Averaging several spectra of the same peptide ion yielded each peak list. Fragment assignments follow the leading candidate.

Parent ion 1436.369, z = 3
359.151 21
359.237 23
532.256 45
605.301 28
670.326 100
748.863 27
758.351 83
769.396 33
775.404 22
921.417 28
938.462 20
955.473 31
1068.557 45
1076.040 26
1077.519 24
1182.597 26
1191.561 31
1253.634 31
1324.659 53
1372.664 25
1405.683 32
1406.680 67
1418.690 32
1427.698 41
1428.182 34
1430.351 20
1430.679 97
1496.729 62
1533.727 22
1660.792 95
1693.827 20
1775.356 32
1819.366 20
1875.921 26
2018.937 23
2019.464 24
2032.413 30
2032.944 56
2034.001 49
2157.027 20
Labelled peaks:
670.326 → b7
1430.679 → precursor-NH3³⁺
758.351 → y6
1496.729 → b14
1324.659 → y22²⁺
1068.557 → b10
532.256 → y4
769.396 → b8
1405.683 → y11
1775.356 → b31²⁺
955.473 → b9
1191.561 → y9
1253.634 → b12
921.417 → y7
748.863 → b14²⁺
1076.040 → y17²⁺
1182.597 → b11
1875.921 → y15
2019.464 → y35²⁺
1077.519 → y8
1533.727 → y12
1430.351 → precursor-H2O³⁺
1819.366 → y30²⁺
1693.827 → b30²⁺
2157.027 → b20
938.462 → y15²⁺
Plausible peptides:
1) RLGGNGDVWLNANEYPTAVEFQLTQQTLNRYPEC(cam)QPK [99%]
Elemental formula: C189H288N54O60S | Theoretical neutral mass: 4306.0866 Da | Cleavages seen: 18 of 36 | Taxon: Escherichia coli

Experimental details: Sampled organism(s): Escherichia coli. Fragmentation used: HCD.